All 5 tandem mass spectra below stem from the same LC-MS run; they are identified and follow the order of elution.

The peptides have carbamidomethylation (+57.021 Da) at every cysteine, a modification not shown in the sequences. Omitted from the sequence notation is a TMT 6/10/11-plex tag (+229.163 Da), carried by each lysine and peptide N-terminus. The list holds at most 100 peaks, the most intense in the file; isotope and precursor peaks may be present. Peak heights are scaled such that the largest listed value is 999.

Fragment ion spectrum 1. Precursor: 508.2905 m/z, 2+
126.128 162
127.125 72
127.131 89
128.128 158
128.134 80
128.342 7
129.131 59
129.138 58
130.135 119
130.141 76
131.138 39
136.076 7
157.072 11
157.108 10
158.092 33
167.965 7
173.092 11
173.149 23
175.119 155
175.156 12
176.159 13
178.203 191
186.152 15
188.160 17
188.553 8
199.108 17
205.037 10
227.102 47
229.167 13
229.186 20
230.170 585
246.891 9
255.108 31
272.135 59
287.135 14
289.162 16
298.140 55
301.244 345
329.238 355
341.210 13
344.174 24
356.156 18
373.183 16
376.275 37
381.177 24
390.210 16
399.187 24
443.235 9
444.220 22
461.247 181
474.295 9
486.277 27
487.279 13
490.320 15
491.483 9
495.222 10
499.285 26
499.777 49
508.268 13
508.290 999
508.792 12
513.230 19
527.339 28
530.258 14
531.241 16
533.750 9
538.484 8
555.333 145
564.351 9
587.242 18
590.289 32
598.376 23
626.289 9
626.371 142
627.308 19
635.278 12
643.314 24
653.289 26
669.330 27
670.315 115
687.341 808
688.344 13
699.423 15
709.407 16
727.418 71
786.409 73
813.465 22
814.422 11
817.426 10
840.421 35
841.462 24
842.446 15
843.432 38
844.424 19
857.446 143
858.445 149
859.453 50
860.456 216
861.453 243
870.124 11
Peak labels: reporter 126.13, reporter 127.13, reporter 127.13, reporter 128.13, reporter 128.13, reporter 129.13, reporter 129.14, reporter 130.14, reporter 130.14, reporter 131.14, y1-H2O 157.11, y1-NH3 158.09, AT internal 173.09, y1 175.12, PE-CO internal 199.11, PE internal 227.10, whole tag 230.17, y2-NH3 272.14, y5-NH3++ 287.14, y2 289.16, PEA internal 298.14, a1 301.24, b1 329.24, y6++ 344.17, y3-NH3 373.18, y3 390.21, PEAT internal 399.19, y4-H2O 443.24, y4-NH3 444.22, y4 461.25, prec-H2O++ 499.29, prec-NH3++ 499.78, prec++ 508.29, prec++ M+1 508.79, PEATN internal 513.23, a3 527.34, b3 555.33, y5 590.29, a4 598.38, b4 626.37, y6-H2O 669.33, y6-NH3 670.32, y6 687.34, y6 M+1 688.34, a5 699.42, b5-H2O 709.41, b5 727.42, a6 813.47, b6 841.46
Possible peptides:
1. VPEATNR - 99%
Modified residues: only the fixed ones; Precursor error: +0.3 ppm; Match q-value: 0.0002; Precursor neutral mass: 1014.566 Da

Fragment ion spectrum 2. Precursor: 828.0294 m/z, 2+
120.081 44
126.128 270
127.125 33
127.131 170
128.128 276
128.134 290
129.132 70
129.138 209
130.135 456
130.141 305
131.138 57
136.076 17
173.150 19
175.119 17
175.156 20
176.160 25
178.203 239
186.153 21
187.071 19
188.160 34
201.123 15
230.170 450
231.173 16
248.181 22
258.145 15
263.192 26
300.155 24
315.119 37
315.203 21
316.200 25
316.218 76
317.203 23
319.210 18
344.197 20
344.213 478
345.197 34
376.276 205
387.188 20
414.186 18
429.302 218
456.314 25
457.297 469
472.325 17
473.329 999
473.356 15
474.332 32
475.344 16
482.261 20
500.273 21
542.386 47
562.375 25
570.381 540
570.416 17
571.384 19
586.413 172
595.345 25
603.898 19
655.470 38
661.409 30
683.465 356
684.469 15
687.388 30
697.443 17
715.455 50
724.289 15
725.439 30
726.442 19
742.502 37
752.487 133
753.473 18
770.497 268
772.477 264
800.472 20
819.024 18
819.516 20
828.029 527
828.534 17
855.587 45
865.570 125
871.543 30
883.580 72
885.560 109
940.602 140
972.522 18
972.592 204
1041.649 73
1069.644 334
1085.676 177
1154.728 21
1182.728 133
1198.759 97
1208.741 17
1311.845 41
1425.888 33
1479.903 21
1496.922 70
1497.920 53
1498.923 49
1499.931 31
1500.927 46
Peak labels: reporter 126.13, reporter 127.13, reporter 127.13, reporter 128.13, reporter 128.13, reporter 129.13, reporter 129.14, reporter 130.14, reporter 130.14, reporter 131.14, GE internal 187.07, LS internal 201.12, whole tag 230.17, whole tag M+1 231.17, SIG internal 258.15, IGE internal 300.16, a1 316.22, b1 344.21, y1 376.28, SIGE internal 387.19, a2 429.30, b2 457.30, y2 473.33, y2 M+1 474.33, a3 542.39, b3 570.38, b3 M+1 571.38, y3 586.41, a4 655.47, b4 683.47, b4 M+1 684.47, y4-H2O 697.44, y4 715.46, a5 742.50, b5-H2O 752.49, b5-NH3 753.47, b5 770.50, y5 772.48, prec-H2O++ 819.02, prec-NH3++ 819.52, prec++ 828.03, prec++ M+1 828.53, a6 855.59, b6-H2O 865.57, b6 883.58, y6 885.56, b7 940.60, y7 972.59, a8 1041.65, b8 1069.64, y8 1085.68, a9 1154.73, b9 1182.73, y9 1198.76, y10 1311.85
Possible peptides:
1. NILLSIGELPK - 99%
Modified residues: only the fixed ones; Precursor error: +0.5 ppm; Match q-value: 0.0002; Precursor neutral mass: 1654.044 Da

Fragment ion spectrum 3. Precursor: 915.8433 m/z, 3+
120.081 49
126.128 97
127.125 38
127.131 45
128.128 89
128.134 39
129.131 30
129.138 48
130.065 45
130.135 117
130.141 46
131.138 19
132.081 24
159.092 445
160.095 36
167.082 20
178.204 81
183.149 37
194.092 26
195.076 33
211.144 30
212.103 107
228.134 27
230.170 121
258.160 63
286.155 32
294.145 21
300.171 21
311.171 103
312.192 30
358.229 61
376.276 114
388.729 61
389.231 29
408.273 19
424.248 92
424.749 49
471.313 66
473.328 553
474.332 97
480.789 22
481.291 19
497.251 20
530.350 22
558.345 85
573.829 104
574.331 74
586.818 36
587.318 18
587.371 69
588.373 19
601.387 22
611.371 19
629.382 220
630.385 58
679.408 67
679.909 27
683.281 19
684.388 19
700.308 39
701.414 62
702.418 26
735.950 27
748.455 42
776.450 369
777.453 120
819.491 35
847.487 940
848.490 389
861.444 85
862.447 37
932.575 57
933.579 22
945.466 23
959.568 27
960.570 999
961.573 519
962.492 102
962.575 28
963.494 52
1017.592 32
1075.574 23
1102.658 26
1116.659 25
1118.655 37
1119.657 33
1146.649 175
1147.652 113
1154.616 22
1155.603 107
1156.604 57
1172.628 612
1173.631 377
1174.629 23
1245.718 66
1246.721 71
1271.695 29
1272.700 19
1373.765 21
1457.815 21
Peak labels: imm F 120.08, reporter 126.13, reporter 127.13, reporter 127.13, reporter 128.13, reporter 128.13, reporter 129.13, reporter 129.14, reporter 130.14, reporter 130.14, reporter 131.14, imm W 159.09, imm W M+1 160.10, PL-CO internal 183.15, PL internal 211.14, NP internal 212.10, VQ internal 228.13, whole tag 230.17, WV-CO internal 258.16, WV internal 286.16, IW internal 300.17, PLT internal 312.19, b1 358.23, y1 376.28, b2 471.31, y2 473.33, y2 M+1 474.33, a3 530.35, b3 558.35, y8++ 586.82, y8++ M+1 587.32, y3 587.37, y3 M+1 588.37, a4 601.39, b4-H2O 611.37, b4 629.38, b4 M+1 630.39, y4-NH3 684.39, PLTCNN internal 700.31, y4 701.41, y4 M+1 702.42, a5 748.46, b5 776.45, b5 M+1 777.45, a6 819.49, b6 847.49, b6 M+1 848.49, y5 861.44, y5 M+1 862.45, a7 932.58, a7 M+1 933.58, y6-NH3 945.47, b7 960.57, b7 M+1 961.57, y6 962.49, b7 M+2 962.58, y6 M+1 963.49, y7 1075.57, a8 1118.66, a8 M+1 1119.66, b8 1146.65, b8 M+1 1147.65, y8-H2O 1154.62, y8-NH3 1155.60, y8-NH3 M+1 1156.60, y8 1172.63, y8 M+1 1173.63, y8 M+2 1174.63, b9 1245.72, b9 M+1 1246.72, y9 1271.70, y9 M+1 1272.70, b10 1373.77
Possible peptides:
1. QLSAFAIWVQTVPLTCNNPK - 99%
Modified residues: only the fixed ones; Precursor error: -0.3 ppm; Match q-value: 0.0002; Precursor neutral mass: 2744.508 Da

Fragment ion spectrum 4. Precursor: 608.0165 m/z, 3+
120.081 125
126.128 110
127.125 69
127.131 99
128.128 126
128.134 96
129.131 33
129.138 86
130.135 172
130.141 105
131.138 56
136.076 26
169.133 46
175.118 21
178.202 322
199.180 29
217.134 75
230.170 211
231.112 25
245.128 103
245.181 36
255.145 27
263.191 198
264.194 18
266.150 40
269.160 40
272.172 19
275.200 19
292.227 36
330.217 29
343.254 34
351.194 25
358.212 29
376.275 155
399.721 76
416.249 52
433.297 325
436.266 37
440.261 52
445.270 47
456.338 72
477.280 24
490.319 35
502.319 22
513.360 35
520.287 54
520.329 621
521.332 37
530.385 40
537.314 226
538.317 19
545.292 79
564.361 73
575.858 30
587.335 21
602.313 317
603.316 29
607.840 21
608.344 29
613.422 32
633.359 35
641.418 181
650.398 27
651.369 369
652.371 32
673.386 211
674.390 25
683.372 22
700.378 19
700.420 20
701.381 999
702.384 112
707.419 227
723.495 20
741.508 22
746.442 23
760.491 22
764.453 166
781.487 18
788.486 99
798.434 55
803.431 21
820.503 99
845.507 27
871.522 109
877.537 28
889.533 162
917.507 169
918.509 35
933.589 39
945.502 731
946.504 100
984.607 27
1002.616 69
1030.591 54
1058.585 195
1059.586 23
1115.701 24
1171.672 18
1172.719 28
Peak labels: imm F 120.08, reporter 126.13, reporter 127.13, reporter 127.13, reporter 128.13, reporter 128.13, reporter 129.13, reporter 129.14, reporter 130.14, reporter 130.14, reporter 131.14, PF-CO internal 217.13, whole tag 230.17, PF internal 245.13, PFI internal 358.21, y1 376.28, b1 416.25, y2 433.30, y3-H2O 502.32, y3 520.33, y3 M+1 521.33, b2 545.29, b3 602.31, b3 M+1 603.32, y4-H2O 633.36, y4 651.37, y4 M+1 652.37, a4 673.39, a4 M+1 674.39, b4-H2O 683.37, b4 701.38, b4 M+1 702.38, y5-H2O 746.44, y5 764.45, b5 798.43, y6 877.54, a6 917.51, a6 M+1 918.51, b6 945.50, b6 M+1 946.50, a7 1030.59, b7 1058.59, b7 M+1 1059.59, b8 1171.67
Possible peptides:
1. WEGVPFILMSGK - 99%
Modified residues: only the fixed ones; Precursor error: +0.7 ppm; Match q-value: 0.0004; Precursor neutral mass: 1821.028 Da

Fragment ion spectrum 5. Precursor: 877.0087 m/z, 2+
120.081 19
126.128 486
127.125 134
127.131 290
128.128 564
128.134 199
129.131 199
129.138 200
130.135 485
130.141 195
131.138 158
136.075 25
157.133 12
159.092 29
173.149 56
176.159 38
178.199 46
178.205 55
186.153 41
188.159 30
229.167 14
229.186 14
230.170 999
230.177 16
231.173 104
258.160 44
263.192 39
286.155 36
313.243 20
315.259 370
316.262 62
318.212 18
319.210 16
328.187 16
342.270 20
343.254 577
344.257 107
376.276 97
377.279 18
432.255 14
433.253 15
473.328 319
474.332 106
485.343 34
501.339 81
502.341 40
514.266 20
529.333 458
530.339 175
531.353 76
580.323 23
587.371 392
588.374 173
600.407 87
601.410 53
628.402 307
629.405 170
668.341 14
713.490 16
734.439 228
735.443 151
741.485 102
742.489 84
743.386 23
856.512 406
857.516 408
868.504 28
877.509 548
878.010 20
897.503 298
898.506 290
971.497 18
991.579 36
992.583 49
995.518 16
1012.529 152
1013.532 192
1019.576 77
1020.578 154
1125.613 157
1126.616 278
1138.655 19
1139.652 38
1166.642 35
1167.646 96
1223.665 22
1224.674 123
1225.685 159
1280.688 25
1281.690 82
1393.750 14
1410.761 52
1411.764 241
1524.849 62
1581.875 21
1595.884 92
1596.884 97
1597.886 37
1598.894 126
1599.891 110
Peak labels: imm F 120.08, reporter 126.13, reporter 127.13, reporter 127.13, reporter 128.13, reporter 128.13, reporter 129.13, reporter 129.14, reporter 130.14, reporter 130.14, reporter 131.14, imm Y 136.08, imm W 159.09, whole tag 230.17, whole tag M+1 231.17, WV-CO internal 258.16, WV internal 286.16, a1 315.26, a1 M+1 316.26, VLD internal 328.19, b1 343.25, b1 M+1 344.26, y1 376.28, y1 M+1 377.28, y2 473.33, y2 M+1 474.33, a2 501.34, a2 M+1 502.34, WVLD internal 514.27, b2 529.33, b2 M+1 530.34, y4 587.37, y4 M+1 588.37, a3 600.41, a3 M+1 601.41, b3 628.40, b3 M+1 629.41, a4 713.49, y5 734.44, y5 M+1 735.44, b4 741.49, b4 M+1 742.49, b5 856.51, b5 M+1 857.52, y6 897.50, y6 M+1 898.51, a6 991.58, y7 1012.53, y7 M+1 1013.53, b6 1019.58, y8 1125.61, a7 1138.66, b7 1166.64, b8 1223.67, y9 1224.67, y9 M+1 1225.69, b9 1280.69, y10 1410.76
Possible peptides:
1. IWVLDYFGGPK - 99%
Modified residues: only the fixed ones; Precursor error: +0.7 ppm; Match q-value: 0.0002; Precursor neutral mass: 1752.003 Da

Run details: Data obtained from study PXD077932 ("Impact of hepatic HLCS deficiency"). The biological material was derived from Mus musculus. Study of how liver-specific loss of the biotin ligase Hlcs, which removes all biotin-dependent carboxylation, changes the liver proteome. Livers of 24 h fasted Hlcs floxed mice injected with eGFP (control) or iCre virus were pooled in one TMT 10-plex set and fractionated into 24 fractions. Conditions of this sample: run type: fraction series; material: liver; genotype: Hlcs floxed; time: 24 h fasted; tmt mix: eGFP-injected control and iCre-injected Hlcs liver knockout; fraction: 24. Protein cleavage by trypsin. Setup: Orbitrap Fusion Lumos, HCD.